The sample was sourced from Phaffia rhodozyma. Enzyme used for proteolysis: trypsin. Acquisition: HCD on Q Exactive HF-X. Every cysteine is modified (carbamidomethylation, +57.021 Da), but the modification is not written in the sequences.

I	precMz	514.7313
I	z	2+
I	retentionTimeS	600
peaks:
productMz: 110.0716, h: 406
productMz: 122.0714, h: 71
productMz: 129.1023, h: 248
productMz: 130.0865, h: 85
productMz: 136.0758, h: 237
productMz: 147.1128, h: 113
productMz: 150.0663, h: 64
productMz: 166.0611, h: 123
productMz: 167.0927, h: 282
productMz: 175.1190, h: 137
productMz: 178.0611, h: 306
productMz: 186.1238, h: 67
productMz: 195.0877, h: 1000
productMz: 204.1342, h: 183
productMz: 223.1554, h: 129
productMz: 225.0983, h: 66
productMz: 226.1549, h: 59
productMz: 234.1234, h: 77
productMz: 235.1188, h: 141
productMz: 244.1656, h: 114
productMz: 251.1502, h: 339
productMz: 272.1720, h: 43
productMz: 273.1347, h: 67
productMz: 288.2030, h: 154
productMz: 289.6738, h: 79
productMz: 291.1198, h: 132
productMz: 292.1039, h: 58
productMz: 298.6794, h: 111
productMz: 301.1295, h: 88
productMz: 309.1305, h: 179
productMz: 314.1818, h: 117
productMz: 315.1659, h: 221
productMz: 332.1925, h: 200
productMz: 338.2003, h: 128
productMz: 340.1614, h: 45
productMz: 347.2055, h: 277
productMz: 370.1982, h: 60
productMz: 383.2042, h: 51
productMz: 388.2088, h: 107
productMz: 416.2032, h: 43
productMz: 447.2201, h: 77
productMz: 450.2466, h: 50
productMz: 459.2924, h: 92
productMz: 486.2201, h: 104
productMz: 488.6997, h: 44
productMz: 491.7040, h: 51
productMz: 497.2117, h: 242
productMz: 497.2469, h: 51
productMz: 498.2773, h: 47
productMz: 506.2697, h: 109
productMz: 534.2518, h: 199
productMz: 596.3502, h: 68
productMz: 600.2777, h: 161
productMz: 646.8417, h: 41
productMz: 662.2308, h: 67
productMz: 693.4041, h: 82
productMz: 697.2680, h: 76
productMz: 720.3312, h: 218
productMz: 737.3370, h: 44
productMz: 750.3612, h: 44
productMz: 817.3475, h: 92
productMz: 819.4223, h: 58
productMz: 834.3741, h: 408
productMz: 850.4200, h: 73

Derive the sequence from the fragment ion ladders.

The precursor, m/z 514.7313 with charge state 2+, has neutral mass 1027.448 Da.

Here is the y series, read from the C-terminus and starting from water plus a proton (19.018):
y1 147.1128: +128.0950 = K
y2 204.1342: +57.0214 = G
y3 332.1925: +128.0583 = Q
y4 447.2201: +115.0276 = D
y5 534.2518: +87.0317 = S
y6 720.3312: +186.0794 = W
y7 834.3741: +114.0429 = N
Beyond the last y ion, up to the whole peptide (MH+): 194.08 = a gap that may be G + H (this step gives no order)

The b ions, taken from the N-terminus, build up from a proton (1.007):
b2 195.0877: +194.0804 = a gap that may be G + H (this step gives no order)
b3 309.1305: +114.0428 = N
b? 697.2680: +388.1375 = a stretch that the mass alone does not identify
Difference between MH+ less water and the last b ion: 313.18 = a stretch that the mass alone does not identify

These steps get as far as [gap 194.0804]NWSDQGK, leaving the gaps open.

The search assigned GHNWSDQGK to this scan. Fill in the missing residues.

194.0804: GH, 194.080 by calculation
The whole peptide comes to 1027.447 Da, against 1027.448 measured.

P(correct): 0.99
Assignments: {"y1": 147.1128, "y2": 204.1342, "y3": 332.1925, "y4": 447.2201, "y5": 534.2518, "y6": 720.3312, "y7": 834.3741, "y8^2": 486.2201, "b2": 195.0877, "b3": 309.1305, "b6": 697.2680, "y1-H2O": 129.1023, "y1-NH3": 130.0865, "y2-H2O": 186.1238, "y3-H2O": 314.1818, "y3-NH3": 315.1659, "y7-NH3": 817.3475, "b3-H2O": 291.1198, "b3-NH3": 292.1039, "a2": 167.0927, "int. NW-CO": 273.1347, "int. NW": 301.1295, "H immonium": 110.0716}